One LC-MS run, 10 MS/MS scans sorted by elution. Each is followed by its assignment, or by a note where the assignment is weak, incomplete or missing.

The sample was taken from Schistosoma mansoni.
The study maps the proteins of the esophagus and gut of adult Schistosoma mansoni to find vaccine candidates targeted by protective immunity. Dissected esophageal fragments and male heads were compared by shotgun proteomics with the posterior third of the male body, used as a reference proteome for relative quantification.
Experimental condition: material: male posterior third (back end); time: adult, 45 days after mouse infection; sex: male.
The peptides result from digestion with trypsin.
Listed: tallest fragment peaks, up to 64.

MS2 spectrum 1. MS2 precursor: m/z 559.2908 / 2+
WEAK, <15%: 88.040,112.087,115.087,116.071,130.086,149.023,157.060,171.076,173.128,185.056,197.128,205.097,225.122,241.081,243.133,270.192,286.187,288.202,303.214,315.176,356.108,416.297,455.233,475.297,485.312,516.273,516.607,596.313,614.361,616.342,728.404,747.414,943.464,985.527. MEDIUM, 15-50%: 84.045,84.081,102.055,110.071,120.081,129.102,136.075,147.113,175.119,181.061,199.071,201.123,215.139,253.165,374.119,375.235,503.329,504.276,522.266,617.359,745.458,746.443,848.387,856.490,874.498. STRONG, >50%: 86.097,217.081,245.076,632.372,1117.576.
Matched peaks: 84.045 is imm(E-H2O) | 86.097 is imm(L/I) | 88.040 is imm(D) | 102.055 is imm(E) | 112.087 is imm(R-NH3) | 120.081 is imm(F) | 175.119 is y1 | 253.165 is b2-NH3 | 270.192 is b2 | 522.266 is y4 | 596.313 is b5 | 848.387 is y7 | 943.464 is b8 | 1117.576 is p
Likeliest peptide: LRPNDFAER
Confidence in the match: highly likely, 90%
Not ruled out: none close

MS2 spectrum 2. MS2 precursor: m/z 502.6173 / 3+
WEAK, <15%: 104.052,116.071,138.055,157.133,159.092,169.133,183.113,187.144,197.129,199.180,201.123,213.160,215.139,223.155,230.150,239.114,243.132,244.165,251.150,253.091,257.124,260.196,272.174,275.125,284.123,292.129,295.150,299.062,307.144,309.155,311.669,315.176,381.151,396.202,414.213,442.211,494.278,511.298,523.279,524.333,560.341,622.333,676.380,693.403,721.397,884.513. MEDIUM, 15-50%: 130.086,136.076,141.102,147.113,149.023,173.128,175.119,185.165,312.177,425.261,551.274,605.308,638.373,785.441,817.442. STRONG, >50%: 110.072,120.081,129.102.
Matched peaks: 110.072 is imm(H) | 120.081 is imm(F) | 175.119 is y1 | 295.150 is y2-NH3 | 311.669 is b5(2+) | 312.177 is y2 | 381.151 is int. DHQ | 425.261 is y3 | 494.278 is b4 | 524.333 is y4 | 605.308 is b5-NH3 | 622.333 is b5 | 638.373 is y5 | 693.403 is a6 | 721.397 is b6 | 785.441 is y6 | 884.513 is y7
Likeliest peptide: KLDHQVFNVLHR
Confidence in the match: almost certain, 99%
Not ruled out: none close

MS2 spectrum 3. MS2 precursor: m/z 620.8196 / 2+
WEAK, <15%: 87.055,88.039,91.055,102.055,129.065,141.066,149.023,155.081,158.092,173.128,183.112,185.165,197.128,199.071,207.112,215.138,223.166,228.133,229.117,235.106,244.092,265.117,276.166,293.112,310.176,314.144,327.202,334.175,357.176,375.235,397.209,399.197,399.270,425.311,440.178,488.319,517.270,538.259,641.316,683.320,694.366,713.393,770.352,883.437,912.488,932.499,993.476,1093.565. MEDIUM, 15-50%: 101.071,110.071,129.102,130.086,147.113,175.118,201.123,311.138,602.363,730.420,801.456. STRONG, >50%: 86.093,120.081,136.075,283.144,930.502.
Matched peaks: 87.055 is imm(N) | 101.071 is imm(Q) | 102.055 is imm(E) | 120.081 is imm(F) | 136.075 is imm(Y) | 158.092 is y1-NH3 | 173.128 is int. VT-CO | 175.118 is y1 | 183.112 is int. VT-H2O | 201.123 is int. VT | 228.133 is int. NL | 265.117 is int. YE-CO | 276.166 is y2 | 283.144 is a2 | 293.112 is int. YE | 311.138 is b2 | 314.144 is int. AQN | 327.202 is int. NLV | 375.235 is y3 | 440.178 is b3 | 488.319 is y4 | 602.363 is y5 | 713.393 is y6-NH3 | 730.420 is y6 | 801.456 is y7 | 912.488 is y8-H2O | 930.502 is y8 | 1093.565 is y9
Likeliest peptide: FYEAQNLVTR
Confidence in the match: almost certain, 99%
Not ruled out: none close

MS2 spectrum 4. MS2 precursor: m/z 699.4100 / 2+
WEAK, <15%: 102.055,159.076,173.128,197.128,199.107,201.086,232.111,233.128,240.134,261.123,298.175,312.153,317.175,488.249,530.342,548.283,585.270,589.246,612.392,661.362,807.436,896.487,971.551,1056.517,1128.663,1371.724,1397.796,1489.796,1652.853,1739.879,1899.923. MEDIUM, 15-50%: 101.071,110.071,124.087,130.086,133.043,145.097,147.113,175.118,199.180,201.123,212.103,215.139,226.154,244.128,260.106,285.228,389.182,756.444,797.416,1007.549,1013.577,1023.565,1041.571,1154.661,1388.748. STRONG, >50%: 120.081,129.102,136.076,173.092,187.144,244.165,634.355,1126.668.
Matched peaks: 102.055 is imm(E) | 120.081 is imm(F) | 129.102 is y1-H2O | 130.086 is y1-NH3 | 147.113 is y1 | 199.180 is a2 | 226.154 is y2-H2O | 244.165 is y2 | 530.342 is b4 | 634.355 is y11-NH3(2+) | 756.444 is b6 | 1007.549 is y9-NH3 | 1013.577 is a9 | 1023.565 is b9-H2O | 1041.571 is b9 | 1154.661 is b10
Likeliest peptide: ILFRPEPSTLPK
Confidence in the match: highly likely, 90%
Not ruled out: none close
Another precursor seems to contribute: KTGAYLFDC[+57.0215]SYTPQRPGTHQVNVR (4+, m/z 699.60): 175.118 is y1 | 1388.748 is y12 | 1489.796 is y13 | 1652.853 is y14 | 1899.923 is y16

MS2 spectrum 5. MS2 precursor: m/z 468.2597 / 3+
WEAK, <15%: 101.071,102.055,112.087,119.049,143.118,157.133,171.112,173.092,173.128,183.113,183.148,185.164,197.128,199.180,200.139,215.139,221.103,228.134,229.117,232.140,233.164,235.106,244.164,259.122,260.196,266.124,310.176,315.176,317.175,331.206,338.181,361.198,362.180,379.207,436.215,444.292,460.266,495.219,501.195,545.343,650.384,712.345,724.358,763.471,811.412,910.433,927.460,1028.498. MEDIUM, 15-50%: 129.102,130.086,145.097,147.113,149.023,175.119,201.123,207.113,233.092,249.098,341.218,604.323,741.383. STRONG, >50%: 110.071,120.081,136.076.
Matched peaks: 102.055 is imm(E) | 110.071 is imm(H) | 129.102 is y1-H2O | 130.086 is y1-NH3 | 147.113 is y1 | 171.112 is y3(2+) | 201.123 is a2 | 229.117 is b2 | 244.164 is y2 | 341.218 is y3
Likeliest peptide: IDIENIHNLPPK
Confidence in the match: highly likely, 90%
Not ruled out: none close
Another precursor seems to contribute: YNPTWHC[+57.0215]IVGR (3+, m/z 468.23): 175.119 is y1 | 232.140 is y2 | 331.206 is y3 | 444.292 is y4 | 604.323 is y5 | 741.383 is y6 | 927.460 is y7

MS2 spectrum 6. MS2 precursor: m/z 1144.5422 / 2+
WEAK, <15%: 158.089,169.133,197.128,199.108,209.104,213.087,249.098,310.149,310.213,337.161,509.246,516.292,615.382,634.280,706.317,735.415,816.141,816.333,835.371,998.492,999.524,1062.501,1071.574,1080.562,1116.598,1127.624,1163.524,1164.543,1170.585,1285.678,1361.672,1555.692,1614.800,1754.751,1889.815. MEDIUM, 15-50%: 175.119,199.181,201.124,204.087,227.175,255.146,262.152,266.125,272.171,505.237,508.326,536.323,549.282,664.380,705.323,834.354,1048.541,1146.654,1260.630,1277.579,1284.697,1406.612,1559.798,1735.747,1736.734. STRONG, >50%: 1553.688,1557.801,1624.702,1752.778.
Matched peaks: 158.089 is y1-NH3 | 175.119 is y1 | 199.181 is a2 | 209.104 is int. AH | 227.175 is b2 | 262.152 is y2 | 266.125 is int. HQ | 310.213 is b3-H2O | 337.161 is int. AHQ | 505.237 is y4 | 508.326 is a5 | 536.323 is b5 | 634.280 is y5 | 664.380 is b6 | 705.323 is y6 | 735.415 is b7 | 816.333 is y7-H2O | 834.354 is y7 | 1163.524 is y10 | 1277.579 is y11 | 1406.612 is y12 | 1553.688 is y13 | 1624.702 is y14 | 1735.747 is y15-NH3 | 1752.778 is y15 | 1889.815 is y16
Likeliest peptide: LITAHQAFENTLDEAENESR
Confidence in the match: almost certain, 99%
Not ruled out: none close

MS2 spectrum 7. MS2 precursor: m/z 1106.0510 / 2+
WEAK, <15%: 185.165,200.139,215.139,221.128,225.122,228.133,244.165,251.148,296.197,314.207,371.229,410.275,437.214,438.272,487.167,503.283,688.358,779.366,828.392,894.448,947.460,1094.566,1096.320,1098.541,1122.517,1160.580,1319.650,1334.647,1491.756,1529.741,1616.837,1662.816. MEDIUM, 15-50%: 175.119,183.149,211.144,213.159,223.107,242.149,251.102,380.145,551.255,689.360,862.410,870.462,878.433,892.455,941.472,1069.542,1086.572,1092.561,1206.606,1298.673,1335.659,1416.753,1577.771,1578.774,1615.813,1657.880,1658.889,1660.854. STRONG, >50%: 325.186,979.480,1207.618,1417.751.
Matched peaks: 175.119 is y1 | 221.128 is a2 | 828.392 is y7 | 878.433 is b17-NH3(2+) | 941.472 is y8 | 1069.542 is y9 | 1206.606 is y10 | 1334.647 is y11 | 1335.659 is y11+i | 1577.771 is y14 | 1578.774 is y14+i
Likeliest peptide: TFANSLSGVQHQLAGFNTYR
Confidence in the match: highly likely, 90%
Not ruled out: none close

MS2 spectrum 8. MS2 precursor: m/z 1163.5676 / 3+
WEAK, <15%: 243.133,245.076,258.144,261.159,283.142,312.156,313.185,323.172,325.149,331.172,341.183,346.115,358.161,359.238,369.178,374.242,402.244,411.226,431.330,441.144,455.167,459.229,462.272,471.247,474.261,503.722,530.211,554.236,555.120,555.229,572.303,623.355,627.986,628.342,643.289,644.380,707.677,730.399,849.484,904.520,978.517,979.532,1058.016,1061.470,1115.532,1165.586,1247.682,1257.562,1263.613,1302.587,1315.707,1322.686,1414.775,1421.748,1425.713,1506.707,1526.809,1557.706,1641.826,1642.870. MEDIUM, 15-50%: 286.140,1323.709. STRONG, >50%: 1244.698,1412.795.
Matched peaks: 258.144 is a3 | 286.140 is b3 | 359.238 is y3 | 474.261 is y4 | 643.289 is b6 | 849.484 is y7 | 978.517 is y8 | 1322.686 is y11 | 1421.748 is y12 | 1641.826 is y14
Likeliest peptide: DAVIDELLEYVDKDNDGYVSEKEYLVDLAR
Confidence in the match: highly likely, 90%
Not ruled out: none close

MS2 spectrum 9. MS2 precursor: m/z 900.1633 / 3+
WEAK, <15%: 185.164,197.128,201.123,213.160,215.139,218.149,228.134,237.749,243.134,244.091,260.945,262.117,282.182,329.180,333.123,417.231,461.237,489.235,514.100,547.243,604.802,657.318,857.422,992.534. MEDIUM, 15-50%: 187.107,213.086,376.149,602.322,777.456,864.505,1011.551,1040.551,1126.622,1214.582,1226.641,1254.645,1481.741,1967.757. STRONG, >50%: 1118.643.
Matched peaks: 187.107 is a2 | 201.123 is y2-NH3 | 218.149 is y2 | 376.149 is int. PDY | 489.235 is int. PDYI | 777.456 is b7 | 864.505 is b8 | 1011.551 is b9 | 1118.643 is y10 | 1254.645 is b11
Likeliest peptide: DVPRPVLSFNELNVPDYILSVIAK
Confidence in the match: highly likely, 90%
Not ruled out: none close

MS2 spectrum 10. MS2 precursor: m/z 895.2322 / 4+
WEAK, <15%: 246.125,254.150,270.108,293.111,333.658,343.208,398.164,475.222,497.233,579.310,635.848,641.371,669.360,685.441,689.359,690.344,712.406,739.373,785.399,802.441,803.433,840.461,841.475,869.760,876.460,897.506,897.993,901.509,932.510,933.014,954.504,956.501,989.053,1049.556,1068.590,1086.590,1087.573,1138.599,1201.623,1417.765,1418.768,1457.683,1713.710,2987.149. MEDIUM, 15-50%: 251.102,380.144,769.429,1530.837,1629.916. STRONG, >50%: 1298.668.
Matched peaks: 343.208 is y3 | 635.848 is b11(2+) | 641.371 is y6 | 712.406 is y7 | 739.373 is b6 | 769.429 is y8 | 840.461 is y9 | 932.510 is b16(2+) | 954.504 is y10 | 989.053 is b17(2+) | 1417.765 is b12 | 1418.768 is b12+i | 1530.837 is b13 | 1629.916 is b14
Likeliest peptide: LPDYLHPLHLAFLVYALVGC[+57.0215]FALNAGAALNPAR
Confidence in the match: about even, 45%
Not ruled out: IPDYLHPLHLAFLVYAIVGC[+57.0215]FALNAGAALNPAR, about even, 45%
I/L variants: identical fragment masses.